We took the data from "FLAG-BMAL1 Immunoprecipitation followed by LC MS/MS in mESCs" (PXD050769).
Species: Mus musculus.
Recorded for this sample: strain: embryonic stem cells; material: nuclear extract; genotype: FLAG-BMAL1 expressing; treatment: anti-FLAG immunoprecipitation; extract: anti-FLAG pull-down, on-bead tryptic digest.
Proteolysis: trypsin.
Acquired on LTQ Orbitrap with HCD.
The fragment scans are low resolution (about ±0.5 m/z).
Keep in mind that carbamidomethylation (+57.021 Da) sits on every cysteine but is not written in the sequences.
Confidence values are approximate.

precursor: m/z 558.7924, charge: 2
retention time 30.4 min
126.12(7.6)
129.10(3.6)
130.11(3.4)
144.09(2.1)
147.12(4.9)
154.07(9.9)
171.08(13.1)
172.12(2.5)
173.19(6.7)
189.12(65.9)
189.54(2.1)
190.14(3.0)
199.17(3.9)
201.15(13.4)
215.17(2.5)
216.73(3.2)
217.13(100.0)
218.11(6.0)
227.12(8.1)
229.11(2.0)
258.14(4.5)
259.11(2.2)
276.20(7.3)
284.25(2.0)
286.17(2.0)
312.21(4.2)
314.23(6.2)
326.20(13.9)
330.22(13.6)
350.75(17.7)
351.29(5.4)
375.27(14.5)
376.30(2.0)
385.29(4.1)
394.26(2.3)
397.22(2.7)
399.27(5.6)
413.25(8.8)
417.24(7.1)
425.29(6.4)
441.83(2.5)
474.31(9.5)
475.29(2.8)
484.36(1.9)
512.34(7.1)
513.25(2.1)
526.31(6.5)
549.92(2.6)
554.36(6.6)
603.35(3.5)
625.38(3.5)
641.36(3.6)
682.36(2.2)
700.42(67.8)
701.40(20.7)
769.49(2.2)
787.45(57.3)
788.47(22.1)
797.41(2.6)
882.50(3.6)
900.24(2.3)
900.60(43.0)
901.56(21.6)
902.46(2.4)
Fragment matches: 147.12 y1 +K; 276.20 y2 +E; 375.27 y3 +V; 474.31 y4 +V; 603.35 y5 +E; 700.42 y6 +P; 350.75 y6++; 787.45 y7 +S; 394.26 y7++; 900.60 y8 +L; 217.13 b2 +SE; 330.22 b3 +L; 417.24 b4 +S; 129.10 y1-H2O; 258.14 y2-H2O; 682.36 y6-H2O; 769.49 y7-H2O; 882.50 y8-H2O; 199.17 b2-H2O; 312.21 b3-H2O; 399.27 b4-H2O; 625.38 b6-H2O; 189.12 a2; 376.30 y3 isotope; 475.29 y4 isotope; 701.40 y6 isotope; 788.47 y7 isotope; 901.56 y8 isotope
First choice: SELSPEVVEK
Estimated confidence: confident, 99%
Close rivals: none in contention
Mods: none; Molecular formula: C48H81N11O19; Calculated monoisotopic mass: 1115.5710 Da; Matched intensity: 74%; Bonds covered: 8 of 9; Observed mass: 1115.570 Da